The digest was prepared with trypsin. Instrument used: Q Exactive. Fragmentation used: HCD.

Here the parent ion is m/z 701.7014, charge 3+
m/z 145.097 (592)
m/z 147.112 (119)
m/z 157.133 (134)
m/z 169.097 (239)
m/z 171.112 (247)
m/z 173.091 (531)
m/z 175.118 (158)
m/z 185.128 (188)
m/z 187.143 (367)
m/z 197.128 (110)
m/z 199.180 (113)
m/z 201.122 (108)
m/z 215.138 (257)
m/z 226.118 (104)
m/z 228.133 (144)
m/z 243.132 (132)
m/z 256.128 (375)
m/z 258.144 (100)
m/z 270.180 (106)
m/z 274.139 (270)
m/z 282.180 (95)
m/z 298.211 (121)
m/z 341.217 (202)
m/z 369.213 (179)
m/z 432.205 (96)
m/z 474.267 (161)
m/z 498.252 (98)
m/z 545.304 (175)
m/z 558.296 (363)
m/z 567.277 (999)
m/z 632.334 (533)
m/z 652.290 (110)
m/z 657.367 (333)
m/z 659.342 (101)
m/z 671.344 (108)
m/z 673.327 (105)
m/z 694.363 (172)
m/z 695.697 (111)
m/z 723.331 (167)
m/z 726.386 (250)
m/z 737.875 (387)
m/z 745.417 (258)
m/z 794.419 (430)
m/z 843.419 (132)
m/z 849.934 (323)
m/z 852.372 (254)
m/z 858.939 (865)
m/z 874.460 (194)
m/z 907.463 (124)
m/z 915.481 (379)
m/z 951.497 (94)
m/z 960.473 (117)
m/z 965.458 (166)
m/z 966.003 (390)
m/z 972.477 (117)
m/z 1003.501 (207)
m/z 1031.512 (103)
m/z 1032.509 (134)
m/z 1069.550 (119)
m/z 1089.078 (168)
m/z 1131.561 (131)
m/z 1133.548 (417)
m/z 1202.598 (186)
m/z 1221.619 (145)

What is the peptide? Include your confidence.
{"TATIELSK[Carbamidomethyl]AQEELSAAQQK": 0.90}

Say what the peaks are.
145.10 a_2
147.11 y_1
173.09 b_2
187.14 int. TI-CO
197.13 int. TI-H2O
201.12 int. LS
215.14 int. TI
243.13 int. IE
256.13 b_3-H2O
258.14 y_2-NH3
274.14 b_3
369.21 b_4-H2O
474.27 y_4
498.25 b_5-H2O
545.30 y_5
632.33 y_6
694.36 y_12^2
695.70 precursor-H2O^3
737.88 y_13^2
745.42 y_7
794.42 y_14^2
849.93 y_15-H2O^2
858.94 y_15^2
874.46 y_8
915.48 y_16^2
966.00 y_17^2
1003.50 y_9
1131.56 y_10
1202.60 y_11

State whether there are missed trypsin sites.
No site was missed.

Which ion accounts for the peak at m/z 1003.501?
The ion observed at m/z 1003.501 is y_9. It represents the last 9 residues (EELSAAQQK), charge 1+.